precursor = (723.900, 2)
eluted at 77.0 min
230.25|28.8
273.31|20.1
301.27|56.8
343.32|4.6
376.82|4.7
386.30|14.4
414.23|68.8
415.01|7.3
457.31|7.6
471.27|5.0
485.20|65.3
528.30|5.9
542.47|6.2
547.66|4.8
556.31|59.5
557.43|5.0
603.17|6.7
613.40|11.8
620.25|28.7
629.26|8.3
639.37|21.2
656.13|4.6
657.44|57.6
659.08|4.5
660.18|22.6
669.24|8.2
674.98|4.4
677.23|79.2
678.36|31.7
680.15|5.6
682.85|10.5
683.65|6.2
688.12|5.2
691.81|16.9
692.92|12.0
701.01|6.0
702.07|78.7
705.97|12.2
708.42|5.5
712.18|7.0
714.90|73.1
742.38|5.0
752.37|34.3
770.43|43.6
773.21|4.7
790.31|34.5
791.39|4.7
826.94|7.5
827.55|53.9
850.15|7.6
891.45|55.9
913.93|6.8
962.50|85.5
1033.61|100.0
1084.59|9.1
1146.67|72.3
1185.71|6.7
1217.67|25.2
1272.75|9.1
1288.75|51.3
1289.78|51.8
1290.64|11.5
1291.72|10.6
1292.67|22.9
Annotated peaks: a1 273.31 | b1 301.27 | a2 386.30 | b2 414.23 | a3 457.31 | b3 485.20 | a4 528.30 | b4 556.31 | b4 iso1 557.43 | y5-NH3 603.17 | y5 620.25 | a5 629.26 | b5-H2O 639.37 | b5 657.44 | y6-NH3 660.18 | y6 677.23 | y6 iso1 678.36 | precursor-H2O^2 714.90 | b6 770.43 | y7-NH3 773.21 | y7 790.31 | y7 iso1 791.39 | b7 827.55 | y8 891.45 | y9 962.50 | y10 1033.61 | b9 1084.59 | y11 1146.67 | b10 1185.71 | b11 1272.75
Best candidate: [TMT6plex]-ALAATLGPC[Carbamidomethyl]TSR
Probability: 99%
Mods: a TMT 6/10/11-plex tag on the N-terminus and carbamidomethylation on C9
Calculated mass: 1445.7863 Da
Matched intensity: 69%
Cleavages seen: 10 of 11
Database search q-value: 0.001
From protein: Phosphatidylserine synthase (PAPYR_789, A0ABQ8UYB4)
Position in protein: 273-284
Organism: Paratrimastix pyriformis
Measured neutral mass: 1445.785 Da
Order taken from the database: P8-C9

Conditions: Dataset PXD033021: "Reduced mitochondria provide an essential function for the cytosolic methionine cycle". The material is from Paratrimastix pyriformis. Conditions of this sample: material: cells; tmt channels: differential centrifugation subcellular fractions (LOPIT). Peptides were generated by digestion with trypsin. Fragmentation by CID; spectra measured on Orbitrap Fusion. Fragment masses are of low resolution, good to about 0.5 m/z.